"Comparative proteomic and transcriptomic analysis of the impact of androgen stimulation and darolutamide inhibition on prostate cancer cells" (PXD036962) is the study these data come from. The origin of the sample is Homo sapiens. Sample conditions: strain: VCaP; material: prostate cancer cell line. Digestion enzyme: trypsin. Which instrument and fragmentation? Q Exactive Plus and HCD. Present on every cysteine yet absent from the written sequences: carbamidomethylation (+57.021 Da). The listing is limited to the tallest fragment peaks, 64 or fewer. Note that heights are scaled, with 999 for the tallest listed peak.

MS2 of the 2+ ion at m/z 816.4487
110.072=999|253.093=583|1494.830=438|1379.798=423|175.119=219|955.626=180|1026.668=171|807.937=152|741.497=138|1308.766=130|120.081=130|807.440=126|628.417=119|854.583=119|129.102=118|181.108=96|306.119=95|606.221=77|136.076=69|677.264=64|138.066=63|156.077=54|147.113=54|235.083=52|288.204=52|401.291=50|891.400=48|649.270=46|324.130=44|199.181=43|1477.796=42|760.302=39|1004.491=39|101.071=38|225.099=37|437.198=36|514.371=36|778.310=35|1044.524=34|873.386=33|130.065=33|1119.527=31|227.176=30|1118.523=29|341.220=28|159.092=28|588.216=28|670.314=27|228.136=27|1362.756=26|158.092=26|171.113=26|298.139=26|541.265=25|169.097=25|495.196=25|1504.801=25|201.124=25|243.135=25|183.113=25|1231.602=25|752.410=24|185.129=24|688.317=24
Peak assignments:
110.072 immonium H
253.093 b2
1494.830 y14
1379.798 y13
175.119 y1
955.626 y8
1026.668 y9
807.937 p-NH3++
741.497 y6
1308.766 y12
807.440 p-H2O++
628.417 y5
854.583 y7
306.119 b3-H2O
606.221 b6
677.264 b7
235.083 b2-H2O
288.204 y2
401.291 y3
891.400 b9
649.270 a7
324.130 b3
199.181 int(LL-CO)
1477.796 y14-NH3
760.302 b8-H2O
1004.491 b10
101.071 immonium Q
225.099 a2
437.198 b9-H2O++
514.371 y4
778.310 b8
873.386 b9-H2O
1119.527 b11 13C
227.176 int(LL)
1118.523 b11
341.220 int(LLN)
588.216 b6-H2O
228.136 int(LN)
158.092 y1-NH3
1231.602 b12
Best match: HDAD(-18.01)GQATLLNLLLR
Est. probability: 85%
Elemental formula: C71H118N22O22; Theoretical neutral mass: 1630.8791 Da; Error: +2.3 ppm; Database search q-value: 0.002; Observed mass: 1630.883 Da; Order not shown by the fragments: D4-Q6